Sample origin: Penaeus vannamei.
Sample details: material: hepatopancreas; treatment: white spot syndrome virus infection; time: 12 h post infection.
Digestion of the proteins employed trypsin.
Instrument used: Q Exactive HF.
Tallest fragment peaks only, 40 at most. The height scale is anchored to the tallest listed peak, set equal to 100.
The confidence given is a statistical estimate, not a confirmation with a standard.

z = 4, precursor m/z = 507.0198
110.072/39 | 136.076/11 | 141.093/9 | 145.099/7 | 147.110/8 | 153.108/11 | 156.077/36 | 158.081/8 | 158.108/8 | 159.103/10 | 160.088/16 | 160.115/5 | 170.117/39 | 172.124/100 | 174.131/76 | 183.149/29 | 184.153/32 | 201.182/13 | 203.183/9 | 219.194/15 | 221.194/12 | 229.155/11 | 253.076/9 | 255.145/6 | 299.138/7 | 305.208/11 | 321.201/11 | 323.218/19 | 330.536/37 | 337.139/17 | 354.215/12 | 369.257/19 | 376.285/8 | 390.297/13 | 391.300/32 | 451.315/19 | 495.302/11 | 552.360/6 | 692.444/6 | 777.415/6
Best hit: (+304.21)-K(+304.21)HDAFETDFAVH
Reliability: 30%
Observed mass: 2024.050 Da
Marked peaks:
110.07,imm(H)
330.54,b3+++
156.08,y1
369.26,b1++
354.22,b4+++
495.30,b3++
255.15,y2